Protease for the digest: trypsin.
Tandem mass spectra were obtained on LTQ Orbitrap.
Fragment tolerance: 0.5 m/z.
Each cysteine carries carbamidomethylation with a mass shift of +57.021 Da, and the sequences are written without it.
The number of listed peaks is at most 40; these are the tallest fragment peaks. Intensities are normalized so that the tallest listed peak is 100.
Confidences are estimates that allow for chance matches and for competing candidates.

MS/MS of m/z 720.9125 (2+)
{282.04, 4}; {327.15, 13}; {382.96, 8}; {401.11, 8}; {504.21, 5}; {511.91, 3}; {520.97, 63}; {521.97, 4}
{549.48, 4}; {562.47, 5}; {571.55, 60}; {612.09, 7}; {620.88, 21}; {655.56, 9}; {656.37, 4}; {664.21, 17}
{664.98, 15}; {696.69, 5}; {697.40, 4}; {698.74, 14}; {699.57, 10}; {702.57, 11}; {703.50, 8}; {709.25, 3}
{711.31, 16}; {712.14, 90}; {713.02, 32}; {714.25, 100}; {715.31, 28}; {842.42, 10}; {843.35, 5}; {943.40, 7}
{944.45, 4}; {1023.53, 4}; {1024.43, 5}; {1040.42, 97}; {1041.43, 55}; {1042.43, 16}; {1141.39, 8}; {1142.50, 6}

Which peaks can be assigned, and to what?
y4 504.21; y6 +PL 714.25; y7 +K 842.42; y8 +T 943.40; y9 +P 1040.42; y9(2+) 520.97; y10 +T 1141.39; y10(2+) 571.55; y11(2+) +V 620.88; y12(2+) +S 664.21; b4 401.11; b10 1024.43; y9-NH3 1023.53; b3-H2O 282.04; b7-H2O 709.25; precursor-H2O(2+) 712.14; y6 iso1 715.31; y7 iso1 843.35; y8 iso1 944.45; y9 iso1 1041.43; y10 iso1 1142.50

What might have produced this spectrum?
ISVTPTKPLSNQR
Estimated probability: 0.99
Competing matches: nothing close